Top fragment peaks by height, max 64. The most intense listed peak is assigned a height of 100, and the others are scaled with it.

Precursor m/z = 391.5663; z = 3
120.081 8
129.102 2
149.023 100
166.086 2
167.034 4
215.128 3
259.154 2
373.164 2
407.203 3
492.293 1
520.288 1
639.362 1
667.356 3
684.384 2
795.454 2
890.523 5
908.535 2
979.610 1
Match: RYSLFKLVF - 0.99
Modifications: none | Molecular formula: C59H89N13O12 | Monoisotopic mass: 1171.6754 Da | Precursor error: +1.5 ppm | Matched intensity: 21% | Bond coverage: 6 of 8 | Neutral mass: 1171.677 Da
Assigned peaks: 166.086 -> y1 | 407.203 -> b3 | 520.288 -> b4 | 667.356 -> b5 | 795.454 -> b6 | 908.535 -> b7 | 890.523 -> b7-H2O | 492.293 -> a4 | 639.362 -> a5 | 120.081 -> imm F

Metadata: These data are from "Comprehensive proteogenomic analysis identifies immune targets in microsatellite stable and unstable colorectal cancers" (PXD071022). The biological material was derived from Homo sapiens. Conditions of this sample: material: primary tumor tissue (large intestine); clinical group: colorectal adenocarcinoma; extract: HLA class I peptides (W6/32 immunoprecipitation). The analysis was done without digesting the sample with a protease. The peptides were measured on Orbitrap Ascend.